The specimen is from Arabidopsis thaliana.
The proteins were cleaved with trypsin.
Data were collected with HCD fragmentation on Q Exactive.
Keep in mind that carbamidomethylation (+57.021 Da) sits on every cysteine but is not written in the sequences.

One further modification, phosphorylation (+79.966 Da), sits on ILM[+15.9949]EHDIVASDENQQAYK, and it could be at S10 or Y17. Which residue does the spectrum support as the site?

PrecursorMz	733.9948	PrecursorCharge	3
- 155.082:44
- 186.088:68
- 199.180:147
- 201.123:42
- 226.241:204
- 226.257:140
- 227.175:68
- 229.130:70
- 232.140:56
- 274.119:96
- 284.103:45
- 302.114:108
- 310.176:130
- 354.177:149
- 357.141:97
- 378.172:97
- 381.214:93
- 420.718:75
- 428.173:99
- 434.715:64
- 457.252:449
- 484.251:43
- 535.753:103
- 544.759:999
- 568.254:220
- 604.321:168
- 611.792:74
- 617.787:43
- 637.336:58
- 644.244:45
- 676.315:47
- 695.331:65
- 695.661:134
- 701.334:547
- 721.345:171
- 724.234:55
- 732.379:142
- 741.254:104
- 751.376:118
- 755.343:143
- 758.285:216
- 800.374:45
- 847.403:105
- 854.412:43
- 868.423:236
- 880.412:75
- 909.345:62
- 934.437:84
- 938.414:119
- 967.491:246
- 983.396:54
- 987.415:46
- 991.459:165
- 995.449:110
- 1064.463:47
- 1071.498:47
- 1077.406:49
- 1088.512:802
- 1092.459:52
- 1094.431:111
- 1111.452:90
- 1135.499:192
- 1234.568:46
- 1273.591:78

When tested against y2 at 310.176, y6 at 751.376 and y8 at 995.449, the placement at S10 holds and the placement at Y17 does not. ILM[+15.9949]EHDIVAS[+79.9663]DENQQAYK, modified at S10.

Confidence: firm, 99%
Explained peaks: parent-H3PO4 3+ (701.334); b8 (967.491); b7 (868.423); y10-H3PO4 2+ (568.254); y10-H3PO4 (1135.499); a2 (199.180); b6 (755.343); y2 (310.176); y16-H3PO4 2+ (938.414); y6 (751.376); y8 (995.449); b6 2+ (378.172); y3 (381.214); y7 (880.412); b11-H3PO4 2+ (611.792); b2 (227.175); b7 2+ (434.715); y5 (637.336); b12-H3PO4 2+ (676.315); y9-H3PO4 (1064.463); y11-H3PO4 (1234.568); y16 2+ (987.415); y14-H3PO4 2+ (800.374); y11-H3PO4 2+ (617.787); b8 2+ (484.251)
Probable second peptide in the scan: DWNNNNPAGQPGSDQFPQGR (3+, m/z 733.66): y2 (232.140); b2 (302.114); y4 (457.252); y5 (604.321); b5 (644.244); y6 (732.379); b6 (758.285); y7 (847.403); y8 (934.437); b9 (983.396); y9 (991.459); y10 (1088.512); b10 (1111.452); y12 (1273.591)